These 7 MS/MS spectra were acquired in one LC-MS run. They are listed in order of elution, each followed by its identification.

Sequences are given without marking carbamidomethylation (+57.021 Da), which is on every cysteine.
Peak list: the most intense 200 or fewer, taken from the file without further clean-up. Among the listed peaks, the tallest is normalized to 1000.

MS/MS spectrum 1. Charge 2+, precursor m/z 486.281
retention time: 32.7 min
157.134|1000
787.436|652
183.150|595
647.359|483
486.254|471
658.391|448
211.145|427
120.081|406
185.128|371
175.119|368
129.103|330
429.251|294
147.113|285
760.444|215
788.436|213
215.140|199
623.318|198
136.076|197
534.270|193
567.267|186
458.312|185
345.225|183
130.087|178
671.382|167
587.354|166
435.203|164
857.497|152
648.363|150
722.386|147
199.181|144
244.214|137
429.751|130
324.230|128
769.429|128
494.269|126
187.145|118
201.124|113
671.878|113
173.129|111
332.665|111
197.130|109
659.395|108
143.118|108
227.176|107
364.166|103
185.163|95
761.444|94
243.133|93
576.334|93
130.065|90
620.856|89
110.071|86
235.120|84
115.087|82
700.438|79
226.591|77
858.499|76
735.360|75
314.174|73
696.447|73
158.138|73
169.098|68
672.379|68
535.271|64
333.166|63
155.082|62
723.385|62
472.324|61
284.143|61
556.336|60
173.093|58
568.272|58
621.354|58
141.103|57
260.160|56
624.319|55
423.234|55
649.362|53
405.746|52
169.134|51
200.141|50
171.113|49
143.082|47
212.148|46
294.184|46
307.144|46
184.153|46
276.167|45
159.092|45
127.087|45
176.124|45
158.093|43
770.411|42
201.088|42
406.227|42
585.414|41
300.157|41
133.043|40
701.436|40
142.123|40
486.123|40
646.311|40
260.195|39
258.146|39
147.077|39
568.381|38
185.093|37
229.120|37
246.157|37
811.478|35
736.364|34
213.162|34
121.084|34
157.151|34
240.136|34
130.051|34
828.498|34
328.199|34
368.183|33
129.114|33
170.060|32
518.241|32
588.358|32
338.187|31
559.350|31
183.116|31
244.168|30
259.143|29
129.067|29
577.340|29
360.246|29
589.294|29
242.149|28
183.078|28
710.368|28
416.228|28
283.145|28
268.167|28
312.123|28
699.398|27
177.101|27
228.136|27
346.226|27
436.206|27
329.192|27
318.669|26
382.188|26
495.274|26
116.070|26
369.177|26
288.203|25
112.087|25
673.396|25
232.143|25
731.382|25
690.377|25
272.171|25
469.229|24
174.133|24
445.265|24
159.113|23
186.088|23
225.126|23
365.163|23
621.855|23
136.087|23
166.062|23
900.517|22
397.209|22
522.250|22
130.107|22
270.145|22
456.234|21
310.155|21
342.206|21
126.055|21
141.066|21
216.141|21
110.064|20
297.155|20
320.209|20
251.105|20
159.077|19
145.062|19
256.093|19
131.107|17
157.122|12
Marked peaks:
ion	m/z
y1	175.12
y2	288.20
y3	345.23
y4	458.31
y5	587.35
y5^2	294.18
y6	658.39
y7	787.44
y8	900.52
b2	185.13
b3	314.17
y1-17	158.09
y3-17	328.20
y7-18	769.43
y7-17	770.41
a2	157.13
int. EIG	300.16
imm R-17	112.09
imm R	129.11
a2 isotope	158.14
y1 isotope	176.12
y3 isotope	346.23
y5 isotope	588.36
y6 isotope	659.40
y7 isotope	788.44
Putative peptide: ALEAEIGIR (almost certain, 99%)
Formula: C42H74N12O14; Monoisotopic mass: 970.5447 Da; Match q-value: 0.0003; Neutral mass: 970.547 Da

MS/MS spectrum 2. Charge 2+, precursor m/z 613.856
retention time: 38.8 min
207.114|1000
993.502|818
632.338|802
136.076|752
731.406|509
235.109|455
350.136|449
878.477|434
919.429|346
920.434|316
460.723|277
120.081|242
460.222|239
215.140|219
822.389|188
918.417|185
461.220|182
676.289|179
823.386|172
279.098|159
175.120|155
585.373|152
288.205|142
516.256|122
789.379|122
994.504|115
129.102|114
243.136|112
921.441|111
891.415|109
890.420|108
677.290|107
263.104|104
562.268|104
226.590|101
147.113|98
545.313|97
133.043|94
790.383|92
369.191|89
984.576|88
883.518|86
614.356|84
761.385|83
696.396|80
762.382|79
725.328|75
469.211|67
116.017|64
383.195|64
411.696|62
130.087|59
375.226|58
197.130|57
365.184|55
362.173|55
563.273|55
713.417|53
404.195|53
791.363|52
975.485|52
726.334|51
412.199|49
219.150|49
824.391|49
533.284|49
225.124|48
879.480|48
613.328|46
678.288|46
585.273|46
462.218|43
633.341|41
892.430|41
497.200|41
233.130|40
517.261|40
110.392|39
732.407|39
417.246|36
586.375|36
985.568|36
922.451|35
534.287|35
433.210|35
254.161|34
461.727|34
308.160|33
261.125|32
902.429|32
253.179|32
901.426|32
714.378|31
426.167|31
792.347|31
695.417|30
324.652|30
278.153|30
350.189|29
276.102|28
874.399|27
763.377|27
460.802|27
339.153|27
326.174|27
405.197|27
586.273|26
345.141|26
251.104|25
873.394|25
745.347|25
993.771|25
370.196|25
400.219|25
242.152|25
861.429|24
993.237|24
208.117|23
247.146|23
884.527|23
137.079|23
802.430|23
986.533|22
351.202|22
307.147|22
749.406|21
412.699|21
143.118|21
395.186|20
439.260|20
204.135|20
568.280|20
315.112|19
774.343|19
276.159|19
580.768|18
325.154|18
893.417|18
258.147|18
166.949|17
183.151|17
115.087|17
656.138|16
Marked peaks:
ion	m/z
y1	147.11
y2	276.16
y3	375.23
y5	585.37
y6	713.42
y8	883.52
y9	984.58
b2	243.14
y1-18	129.10
y1-17	130.09
y2-18	258.15
y6-18	695.42
y6-17	696.40
b2-18	225.12
b3-18	326.17
b4-18	383.20
a2	215.14
y5 isotope	586.38
y8 isotope	884.53
Putative peptide: ELTGLQPIVEK (highly likely, 90%)
Formula: C55H95N13O18; Monoisotopic mass: 1225.6918 Da; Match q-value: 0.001; Neutral mass: 1225.697 Da
Further peaks fit a co-eluting peptide: AYDFVSQEIR, charge 2, m/z 614.31; its peaks: y1 175.12, b2 235.11, y2 288.21, b3 350.14, y3 417.25, y5 632.34, y6 731.41, y7 878.48, y8 993.50

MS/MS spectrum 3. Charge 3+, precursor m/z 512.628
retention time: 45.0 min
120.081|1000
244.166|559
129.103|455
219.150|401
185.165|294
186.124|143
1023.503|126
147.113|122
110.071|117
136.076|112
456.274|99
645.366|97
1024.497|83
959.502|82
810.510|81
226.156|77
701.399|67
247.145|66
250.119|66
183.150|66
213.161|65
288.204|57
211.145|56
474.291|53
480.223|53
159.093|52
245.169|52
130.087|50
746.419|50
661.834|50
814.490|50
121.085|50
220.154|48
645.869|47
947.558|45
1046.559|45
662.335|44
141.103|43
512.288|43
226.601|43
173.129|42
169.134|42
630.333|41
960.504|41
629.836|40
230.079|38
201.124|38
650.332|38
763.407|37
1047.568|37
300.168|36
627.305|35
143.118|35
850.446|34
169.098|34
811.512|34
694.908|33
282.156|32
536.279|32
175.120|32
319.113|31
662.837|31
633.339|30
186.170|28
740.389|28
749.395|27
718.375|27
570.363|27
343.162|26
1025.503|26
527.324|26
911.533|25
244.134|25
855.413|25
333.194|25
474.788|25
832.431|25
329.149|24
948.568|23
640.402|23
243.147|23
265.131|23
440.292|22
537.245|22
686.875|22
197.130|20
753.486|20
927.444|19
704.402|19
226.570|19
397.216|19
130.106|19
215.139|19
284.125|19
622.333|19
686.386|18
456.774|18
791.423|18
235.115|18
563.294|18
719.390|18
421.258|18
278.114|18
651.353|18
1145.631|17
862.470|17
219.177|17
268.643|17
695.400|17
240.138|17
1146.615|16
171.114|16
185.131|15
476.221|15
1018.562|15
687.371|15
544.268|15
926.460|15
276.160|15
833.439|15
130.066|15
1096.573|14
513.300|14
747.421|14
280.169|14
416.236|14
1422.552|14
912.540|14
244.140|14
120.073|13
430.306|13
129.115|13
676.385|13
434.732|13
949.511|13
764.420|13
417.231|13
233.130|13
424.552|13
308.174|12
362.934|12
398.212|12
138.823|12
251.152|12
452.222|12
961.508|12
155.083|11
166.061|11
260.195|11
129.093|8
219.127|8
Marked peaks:
ion	m/z
y1	147.11
y2	244.17
y4	440.29
y5	527.32
y6	640.40
y7	753.49
y8	810.51
y9	947.56
y9^2	474.29
y12^2	645.37
y13^2	694.91
b2	247.15
b4	476.22
b10	1096.57
y1-18	129.10
y1-17	130.09
y2-18	226.16
b13-18^2	686.39
b13-17^2	686.88
a2	219.15
a3	333.19
int. GL-28	143.12
int. PV-28	169.13
int. GL	171.11
int. IS-28	173.13
int. PV	197.13
int. IS	201.12
int. ND	230.08
int. LH	251.15
int. LHG	308.17
int. VND	329.15
int. NDL	343.16
int. LHGL	421.26
int. NDLH	480.22
imm H	110.07
imm F	120.08
imm F isotope	121.09
a2 isotope	220.15
y2 isotope	245.17
y9^2 isotope	474.79
y12^2 isotope	645.87
b13-17^2 isotope	687.37
y8 isotope	811.51
y9 isotope	948.57
Putative peptide: FVNDLHGLISPVPK (almost certain, 99%)
Formula: C72H114N18O19; Monoisotopic mass: 1534.8508 Da; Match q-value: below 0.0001; Neutral mass: 1534.862 Da

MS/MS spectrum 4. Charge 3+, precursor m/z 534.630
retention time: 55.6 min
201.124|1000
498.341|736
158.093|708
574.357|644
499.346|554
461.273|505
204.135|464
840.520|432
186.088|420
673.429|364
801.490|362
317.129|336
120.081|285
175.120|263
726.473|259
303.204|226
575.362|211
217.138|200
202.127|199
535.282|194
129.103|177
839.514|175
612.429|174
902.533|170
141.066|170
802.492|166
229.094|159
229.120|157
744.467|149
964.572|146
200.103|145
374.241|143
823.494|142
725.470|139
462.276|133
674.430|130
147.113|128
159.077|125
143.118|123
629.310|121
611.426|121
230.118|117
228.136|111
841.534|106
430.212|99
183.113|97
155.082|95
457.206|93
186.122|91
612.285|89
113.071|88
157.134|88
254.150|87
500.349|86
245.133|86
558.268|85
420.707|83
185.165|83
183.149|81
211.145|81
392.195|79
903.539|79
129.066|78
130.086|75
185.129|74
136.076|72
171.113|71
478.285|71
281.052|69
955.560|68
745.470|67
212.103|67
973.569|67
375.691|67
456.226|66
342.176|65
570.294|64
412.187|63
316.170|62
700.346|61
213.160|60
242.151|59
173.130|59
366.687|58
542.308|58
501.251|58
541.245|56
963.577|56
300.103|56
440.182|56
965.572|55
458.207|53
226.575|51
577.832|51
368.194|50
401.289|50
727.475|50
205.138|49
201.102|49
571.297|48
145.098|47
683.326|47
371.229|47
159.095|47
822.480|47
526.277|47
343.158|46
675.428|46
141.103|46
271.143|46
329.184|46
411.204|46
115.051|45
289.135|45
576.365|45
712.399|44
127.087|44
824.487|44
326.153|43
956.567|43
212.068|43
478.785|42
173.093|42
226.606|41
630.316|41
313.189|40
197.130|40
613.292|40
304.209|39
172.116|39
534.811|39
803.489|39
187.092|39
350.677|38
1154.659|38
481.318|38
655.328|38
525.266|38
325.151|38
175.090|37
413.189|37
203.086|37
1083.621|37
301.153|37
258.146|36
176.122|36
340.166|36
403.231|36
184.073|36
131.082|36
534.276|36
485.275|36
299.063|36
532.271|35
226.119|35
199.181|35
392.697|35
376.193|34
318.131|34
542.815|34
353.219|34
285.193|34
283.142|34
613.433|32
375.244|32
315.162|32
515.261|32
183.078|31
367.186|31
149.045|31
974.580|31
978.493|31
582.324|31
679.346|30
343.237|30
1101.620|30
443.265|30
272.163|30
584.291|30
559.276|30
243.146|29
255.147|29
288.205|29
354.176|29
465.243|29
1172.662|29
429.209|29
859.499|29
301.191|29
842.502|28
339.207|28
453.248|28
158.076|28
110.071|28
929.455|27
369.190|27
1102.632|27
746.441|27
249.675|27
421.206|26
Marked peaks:
ion	m/z
y1	147.11
y2	204.14
y3	303.20
y4	374.24
y5	461.27
y6	574.36
y7	673.43
y8	744.47
y9	801.49
y10	902.53
y11	973.57
y13	1101.62
y14	1172.66
b2	186.09
b3	317.13
b4	430.21
b5	501.25
b6	558.27
b7	629.31
b8	700.35
b11	929.46
y1-18	129.10
y1-17	130.09
y3-18	285.19
y5-18	443.27
y11-18	955.56
y11-18^2	478.29
y13-18	1083.62
y13-18^2	542.31
y14-18	1154.66
y14-18^2	577.83
b3-17	300.10
b6-17	541.25
b7-17	612.29
b8-17	683.33
a2	158.09
a3	289.14
int. AG	129.07
int. TG-28	131.08
int. TG-18	141.07
int. AV-28	143.12
int. AT-28	145.10
int. AT-18	155.08
int. LA-28	157.13
int. TG	159.08
int. AV	171.11
int. AT	173.09
int. LS-28	173.13
int. AM-28	175.09
int. LS-18	183.11
int. LA	185.13
int. VL-28	185.17
int. AGA	200.10
int. LS	201.12
int. AM	203.09
int. VL	213.16
int. ML-28	217.14
int. GAV	228.14
int. LAG	242.15
int. ML	245.13
int. LSA-18	254.15
int. SAV	258.15
int. AGAA	271.14
int. LSA	272.16
int. GAAT	301.15
int. LAGA	313.19
int. AML	316.17
int. TGAV	329.18
int. AVLS	371.23
a2 isotope	159.10
b2 isotope	187.09
int. LS isotope	202.13
y2 isotope	205.14
y3 isotope	304.21
b3 isotope	318.13
y4 isotope	375.24
y5 isotope	462.28
y11-18^2 isotope	478.79
y13-18^2 isotope	542.82
b6 isotope	559.28
y6 isotope	575.36
y6 2nd isotope	576.37
b7-17 isotope	613.29
b7 isotope	630.32
y7 isotope	674.43
y7 2nd isotope	675.43
y8 isotope	745.47
y9 isotope	802.49
y9 2nd isotope	803.49
y10 isotope	903.54
y11-18 isotope	956.57
y11 isotope	974.58
y13 isotope	1102.63
Putative peptide: NAMLAGAATGAVLSAVGK (almost certain, 99%)
Formula: C68H120N20O22S; Monoisotopic mass: 1600.8607 Da; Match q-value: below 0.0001; Neutral mass: 1600.868 Da
Further peaks fit a co-eluting peptide: DLNNLPLLR, charge 2, m/z 534.32; its peaks: y1 175.12, b2 229.12, y2 288.21, y3 401.29, b4 457.21, y4 498.34, b5 570.29, y5 611.43, y6 725.47, y7 839.51

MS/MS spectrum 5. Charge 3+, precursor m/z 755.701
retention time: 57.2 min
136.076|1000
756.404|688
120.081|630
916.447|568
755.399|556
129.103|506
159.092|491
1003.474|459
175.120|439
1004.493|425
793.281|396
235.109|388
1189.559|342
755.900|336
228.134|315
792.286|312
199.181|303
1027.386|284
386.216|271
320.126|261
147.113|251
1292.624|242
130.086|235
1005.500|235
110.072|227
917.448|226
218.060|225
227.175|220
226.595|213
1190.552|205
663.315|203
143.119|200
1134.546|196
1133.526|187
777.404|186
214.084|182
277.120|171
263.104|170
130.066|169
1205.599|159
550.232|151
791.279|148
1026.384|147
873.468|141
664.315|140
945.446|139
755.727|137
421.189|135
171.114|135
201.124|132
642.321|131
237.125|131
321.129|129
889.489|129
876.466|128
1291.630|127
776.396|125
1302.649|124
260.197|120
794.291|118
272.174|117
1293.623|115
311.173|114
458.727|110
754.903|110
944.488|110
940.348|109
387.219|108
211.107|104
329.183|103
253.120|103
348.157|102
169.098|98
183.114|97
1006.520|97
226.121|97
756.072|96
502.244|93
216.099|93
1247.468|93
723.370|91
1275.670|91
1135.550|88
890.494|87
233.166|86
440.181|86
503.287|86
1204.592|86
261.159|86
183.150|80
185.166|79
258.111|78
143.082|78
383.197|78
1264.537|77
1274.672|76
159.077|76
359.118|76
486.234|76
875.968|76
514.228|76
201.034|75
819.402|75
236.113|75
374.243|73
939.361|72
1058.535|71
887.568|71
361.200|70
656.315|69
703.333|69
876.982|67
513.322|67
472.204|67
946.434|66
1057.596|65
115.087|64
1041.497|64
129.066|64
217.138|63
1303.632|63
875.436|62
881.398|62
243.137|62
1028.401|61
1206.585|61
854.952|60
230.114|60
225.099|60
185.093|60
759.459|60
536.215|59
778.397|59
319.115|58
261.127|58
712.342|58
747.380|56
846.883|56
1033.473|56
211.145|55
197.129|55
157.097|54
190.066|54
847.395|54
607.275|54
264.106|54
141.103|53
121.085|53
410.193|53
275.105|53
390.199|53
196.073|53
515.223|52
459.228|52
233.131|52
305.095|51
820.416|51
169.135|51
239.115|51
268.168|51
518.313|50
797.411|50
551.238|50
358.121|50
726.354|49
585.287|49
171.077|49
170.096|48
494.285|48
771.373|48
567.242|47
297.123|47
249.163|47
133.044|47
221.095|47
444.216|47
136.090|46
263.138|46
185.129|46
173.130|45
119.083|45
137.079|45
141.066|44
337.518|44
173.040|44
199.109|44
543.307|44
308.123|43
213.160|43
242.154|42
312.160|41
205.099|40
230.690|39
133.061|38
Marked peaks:
ion	m/z
y1	175.12
y2	361.20
y6	819.40
y7	916.45
y7^2	458.73
y8	1003.47
y8^2	502.24
y9	1189.56
y10	1302.65
b2	228.13
b3	329.18
b2-17	211.11
b3-18	311.17
b3-17	312.16
b9-18	945.45
int. SPY	348.16
imm H	110.07
imm Y	136.08
imm W	159.09
imm Y isotope	137.08
y7^2 isotope	459.23
y7 isotope	917.45
y9 isotope	1190.55
Putative peptide: INTYGGEDILWSPYGTHWR (almost certain, 99%)
Formula: C105H145N27O30; Monoisotopic mass: 2264.0651 Da; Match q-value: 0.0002; Neutral mass: 2264.081 Da

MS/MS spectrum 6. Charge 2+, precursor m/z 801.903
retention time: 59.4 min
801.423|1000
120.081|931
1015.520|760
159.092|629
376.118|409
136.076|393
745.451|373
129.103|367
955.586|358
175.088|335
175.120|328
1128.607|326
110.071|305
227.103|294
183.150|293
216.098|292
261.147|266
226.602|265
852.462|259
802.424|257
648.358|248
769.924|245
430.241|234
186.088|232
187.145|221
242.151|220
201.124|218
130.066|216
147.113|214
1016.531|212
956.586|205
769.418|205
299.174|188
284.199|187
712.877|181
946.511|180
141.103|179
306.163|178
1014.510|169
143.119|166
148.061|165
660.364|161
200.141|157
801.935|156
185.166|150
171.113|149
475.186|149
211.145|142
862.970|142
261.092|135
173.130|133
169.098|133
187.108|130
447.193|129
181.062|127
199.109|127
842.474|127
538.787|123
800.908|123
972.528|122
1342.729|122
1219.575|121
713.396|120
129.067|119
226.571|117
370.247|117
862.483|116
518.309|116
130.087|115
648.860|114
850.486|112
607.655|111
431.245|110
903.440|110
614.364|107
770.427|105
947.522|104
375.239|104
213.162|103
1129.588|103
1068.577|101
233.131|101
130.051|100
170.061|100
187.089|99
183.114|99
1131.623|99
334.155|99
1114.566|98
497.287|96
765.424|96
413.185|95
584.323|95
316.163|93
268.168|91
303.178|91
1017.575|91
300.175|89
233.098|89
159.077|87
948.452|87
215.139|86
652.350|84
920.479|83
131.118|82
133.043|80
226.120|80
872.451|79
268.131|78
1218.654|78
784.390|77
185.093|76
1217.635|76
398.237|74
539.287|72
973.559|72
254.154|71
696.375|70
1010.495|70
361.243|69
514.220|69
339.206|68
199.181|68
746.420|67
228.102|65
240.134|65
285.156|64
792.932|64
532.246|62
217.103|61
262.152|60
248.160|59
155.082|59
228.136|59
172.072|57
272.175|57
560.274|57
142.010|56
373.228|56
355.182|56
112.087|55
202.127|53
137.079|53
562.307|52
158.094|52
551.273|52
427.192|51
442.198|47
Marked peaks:
ion	m/z
y1	175.12
y3	375.24
y5	652.35
y6	765.42
y7	852.46
y8	1015.52
y9	1128.61
b2	261.09
b3	376.12
b4	475.19
y1-17	158.09
a2	233.10
a4	447.19
imm R-17	112.09
imm Y	136.08
imm Y isotope	137.08
y8 isotope	1016.53
Putative peptide: MEDVIYSLNYSLR (almost certain, 99%)
Formula: C71H111N17O23S; Monoisotopic mass: 1601.7759 Da; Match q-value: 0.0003; Neutral mass: 1601.791 Da
Further peaks fit a co-eluting peptide: SQPEWFGSTPSNQPLPSTVLTK, charge 3, m/z 801.08; its peaks: y1 147.11, b2 216.10, y2 248.16, y3 361.24, b4 442.20, y7 745.45, y9 955.59

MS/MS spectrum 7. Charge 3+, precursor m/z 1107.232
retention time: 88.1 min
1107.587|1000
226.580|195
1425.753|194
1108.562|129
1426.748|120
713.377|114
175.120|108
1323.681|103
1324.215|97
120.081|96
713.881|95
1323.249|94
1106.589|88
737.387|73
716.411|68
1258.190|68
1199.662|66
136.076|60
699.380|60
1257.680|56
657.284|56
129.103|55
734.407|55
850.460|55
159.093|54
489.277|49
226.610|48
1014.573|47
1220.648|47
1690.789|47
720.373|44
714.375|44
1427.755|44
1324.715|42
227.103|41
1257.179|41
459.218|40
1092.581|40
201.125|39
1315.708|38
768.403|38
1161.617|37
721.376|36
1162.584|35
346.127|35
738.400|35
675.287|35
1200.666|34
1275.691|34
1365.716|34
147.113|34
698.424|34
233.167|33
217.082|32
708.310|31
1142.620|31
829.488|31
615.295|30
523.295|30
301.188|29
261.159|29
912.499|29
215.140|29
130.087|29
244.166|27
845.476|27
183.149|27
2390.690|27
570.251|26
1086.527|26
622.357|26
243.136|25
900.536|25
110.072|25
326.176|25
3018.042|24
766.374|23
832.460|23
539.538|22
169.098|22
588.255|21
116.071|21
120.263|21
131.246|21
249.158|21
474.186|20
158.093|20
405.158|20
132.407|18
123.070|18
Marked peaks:
ion	m/z
y1	175.12
y4	489.28
y6	716.41
y7	829.49
y8	900.54
y9	1014.57
y11	1142.62
y12	1199.66
y14	1425.75
y14^2	713.38
b2	217.08
b3	346.13
b5	588.26
b6	675.29
y1-17	158.09
y6-17	699.38
y15-18^2	768.40
b5-18	570.25
b6-18	657.28
int. PPSQI	523.30
int. PPSQIV	622.36
y14^2 isotope	713.88
y12 isotope	1200.67
y14 isotope	1426.75
y14 2nd isotope	1427.76
Putative peptide: ESEELSPPSQIVDLLEQPEGGANALNINSLR (highly likely, 90%)
Formula: C141H231N39O53; Monoisotopic mass: 3318.6579 Da; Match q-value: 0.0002; Neutral mass: 3318.674 Da

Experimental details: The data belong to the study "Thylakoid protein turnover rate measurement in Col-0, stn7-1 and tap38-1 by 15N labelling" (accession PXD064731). The sample material stems from Arabidopsis thaliana. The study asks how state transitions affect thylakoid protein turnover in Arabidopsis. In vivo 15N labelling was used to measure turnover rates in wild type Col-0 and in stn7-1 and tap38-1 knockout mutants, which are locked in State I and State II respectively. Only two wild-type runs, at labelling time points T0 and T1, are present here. Conditions of this sample: strain: Col-0; genotype: wild type; treatment: 15N metabolic labelling. Digested with trypsin. Note that the data were acquired on Orbitrap Exploris 240 with HCD fragmentation.